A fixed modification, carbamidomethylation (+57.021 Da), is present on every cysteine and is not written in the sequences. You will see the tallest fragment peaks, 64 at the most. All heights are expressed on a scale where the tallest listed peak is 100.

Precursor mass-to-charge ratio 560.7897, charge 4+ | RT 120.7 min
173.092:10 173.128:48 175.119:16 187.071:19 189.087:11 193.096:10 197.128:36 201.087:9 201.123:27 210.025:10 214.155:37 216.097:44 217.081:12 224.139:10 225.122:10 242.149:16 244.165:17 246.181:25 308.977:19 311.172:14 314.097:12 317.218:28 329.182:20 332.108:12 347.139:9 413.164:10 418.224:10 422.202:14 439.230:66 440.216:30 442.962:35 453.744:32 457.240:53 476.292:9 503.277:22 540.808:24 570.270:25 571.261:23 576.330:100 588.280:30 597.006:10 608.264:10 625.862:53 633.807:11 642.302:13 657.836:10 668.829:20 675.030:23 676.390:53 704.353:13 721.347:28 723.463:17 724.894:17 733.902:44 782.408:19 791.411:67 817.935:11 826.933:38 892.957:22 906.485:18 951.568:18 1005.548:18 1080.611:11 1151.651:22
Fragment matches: 246.18 [y2], 317.22 [y3], 723.46 [y6], 951.57 [y8], 476.29 [y8++], 1080.61 [y9], 540.81 [y9++], 1151.65 [y10], 576.33 [y10++], 625.86 [y11++], 676.39 [y12++], 733.90 [y13++], 791.41 [y14++], 826.93 [y15++], 242.15 [b2], 329.18 [b3], 457.24 [b4], 588.28 [b5], 724.89 [y13-H2O++], 782.41 [y14-H2O++], 817.94 [y15-H2O++], 224.14 [b2-H2O], 225.12 [b2-NH3], 311.17 [b3-H2O], 439.23 [b4-H2O], 440.22 [b4-NH3], 570.27 [b5-H2O], 214.16 [a2], 173.09 [internal AE-CO], 173.13 [internal IS-CO], 187.07 [internal AD], 189.09 [internal DT-CO], 201.09 [internal AE], 201.12 [internal IS], 216.10 [internal SQ], 217.08 [internal DT], 314.10 [internal DDT-H2O], 332.11 [internal DDT], 347.14 [internal SQM]
Candidates, best first: {"QISQMADDTVAELDRHLAVK": "99%"}
Modifications: none
Error: +1.3 ppm
Intensity explained: 71%
Backbone bonds with an ion: 14 of 19
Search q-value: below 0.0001
Source protein: Ribosome-recycling factor, mitochondrial (MRRF, Q96E11)
Location: 237-256
Protein's organism: Homo sapiens
Observed mass: 2239.130 Da

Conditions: Species in the dataset: Homo sapiens and Mus musculus. enzyme=trypsin. What were the spectra measured on? Q Exactive.